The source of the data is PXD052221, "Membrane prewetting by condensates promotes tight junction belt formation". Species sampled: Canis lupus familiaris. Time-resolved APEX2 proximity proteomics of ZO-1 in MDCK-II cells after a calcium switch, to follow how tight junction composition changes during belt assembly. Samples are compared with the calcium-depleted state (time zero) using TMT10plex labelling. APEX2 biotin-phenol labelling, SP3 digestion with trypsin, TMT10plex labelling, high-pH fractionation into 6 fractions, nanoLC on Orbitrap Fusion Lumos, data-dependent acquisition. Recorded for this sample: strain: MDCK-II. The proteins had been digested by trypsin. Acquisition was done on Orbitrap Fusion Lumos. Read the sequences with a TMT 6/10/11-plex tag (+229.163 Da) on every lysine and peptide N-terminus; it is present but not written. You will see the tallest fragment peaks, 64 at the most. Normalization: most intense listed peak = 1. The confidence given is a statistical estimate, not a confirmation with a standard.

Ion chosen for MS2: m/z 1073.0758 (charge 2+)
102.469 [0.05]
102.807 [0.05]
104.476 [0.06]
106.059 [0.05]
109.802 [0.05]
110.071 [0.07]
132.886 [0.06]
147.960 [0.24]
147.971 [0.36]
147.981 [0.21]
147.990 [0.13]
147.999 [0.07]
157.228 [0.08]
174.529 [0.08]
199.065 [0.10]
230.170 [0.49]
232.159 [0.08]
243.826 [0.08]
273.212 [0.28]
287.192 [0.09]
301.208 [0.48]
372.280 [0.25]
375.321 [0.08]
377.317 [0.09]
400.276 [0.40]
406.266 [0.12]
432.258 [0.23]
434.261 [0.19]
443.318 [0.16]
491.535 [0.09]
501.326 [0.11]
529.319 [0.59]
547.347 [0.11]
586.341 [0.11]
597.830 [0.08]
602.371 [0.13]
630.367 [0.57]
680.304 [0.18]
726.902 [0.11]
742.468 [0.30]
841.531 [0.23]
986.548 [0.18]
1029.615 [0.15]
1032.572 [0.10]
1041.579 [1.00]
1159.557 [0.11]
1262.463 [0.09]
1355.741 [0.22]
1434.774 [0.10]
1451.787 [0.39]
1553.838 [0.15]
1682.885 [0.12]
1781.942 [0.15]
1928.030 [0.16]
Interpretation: AVETPPM[Oxidation]SSVNLLEGLSR
How sure: 0.90
PTMs: oxidation on M7 | Precursor mass error: +0.9 ppm | Bond coverage: 5 of 17 | Precursor neutral mass: 2144.137 Da
Peak labels:
102.469 [0.05] [unassigned]
102.807 [0.05] [unassigned]
104.476 [0.06] [unassigned]
106.059 [0.05] [unassigned]
109.802 [0.05] [unassigned]
110.071 [0.07] [unassigned]
132.886 [0.06] [unassigned]
147.960 [0.24] [unassigned]
147.971 [0.36] [unassigned]
147.981 [0.21] [unassigned]
147.990 [0.13] [unassigned]
147.999 [0.07] [unassigned]
157.228 [0.08] [unassigned]
174.529 [0.08] [unassigned]
199.065 [0.10] [unassigned]
230.170 [0.49] [whole tag]
232.159 [0.08] [unassigned]
243.826 [0.08] [unassigned]
273.212 [0.28] [a1]
287.192 [0.09] [unassigned]
301.208 [0.48] [b1]
372.280 [0.25] [a2]
375.321 [0.08] [unassigned]
377.317 [0.09] [unassigned]
400.276 [0.40] [b2]
406.266 [0.12] [unassigned]
432.258 [0.23] [y4]
434.261 [0.19] [unassigned]
443.318 [0.16] [unassigned]
491.535 [0.09] [unassigned]
501.326 [0.11] [a3]
529.319 [0.59] [b3]
547.347 [0.11] [unassigned]
586.341 [0.11] [unassigned]
597.830 [0.08] [unassigned]
602.371 [0.13] [a4]
630.367 [0.57] [b4]
680.304 [0.18] [unassigned]
726.902 [0.11] [unassigned]
742.468 [0.30] [unassigned]
841.531 [0.23] [unassigned]
986.548 [0.18] [unassigned]
1029.615 [0.15] [unassigned]
1032.572 [0.10] [unassigned]
1041.579 [1.00] [unassigned]
1159.557 [0.11] [unassigned]
1262.463 [0.09] [unassigned]
1355.741 [0.22] [unassigned]
1434.774 [0.10] [unassigned]
1451.787 [0.39] [y14-CH4SO]
1553.838 [0.15] [unassigned]
1682.885 [0.12] [unassigned]
1781.942 [0.15] [unassigned]
1928.030 [0.16] [unassigned]